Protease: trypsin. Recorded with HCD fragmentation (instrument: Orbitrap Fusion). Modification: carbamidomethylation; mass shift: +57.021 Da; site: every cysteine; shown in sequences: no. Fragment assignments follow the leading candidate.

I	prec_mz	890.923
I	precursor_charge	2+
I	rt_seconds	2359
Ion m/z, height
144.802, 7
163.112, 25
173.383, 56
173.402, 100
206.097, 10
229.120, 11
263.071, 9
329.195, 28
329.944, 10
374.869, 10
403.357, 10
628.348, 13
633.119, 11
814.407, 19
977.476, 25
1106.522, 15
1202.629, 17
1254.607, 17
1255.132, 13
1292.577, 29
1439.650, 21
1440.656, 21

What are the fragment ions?
y3 329.195, y6 628.348, y8 814.407, y9 977.476, y10 1106.522, y12 1292.577, y13 1439.650, b2 229.120, y13 isotope 1440.656

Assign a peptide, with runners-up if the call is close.
  DLIFGQ[+0.9840]EYGQ[+0.9840]GLEPGR 0.95

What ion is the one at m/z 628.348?
The peak at m/z 628.348 belongs to y6, i.e. the last 6 residues (GLEPGR), charge 1+.

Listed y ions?
y3, y6, y8, y9, y10, y12 and y13.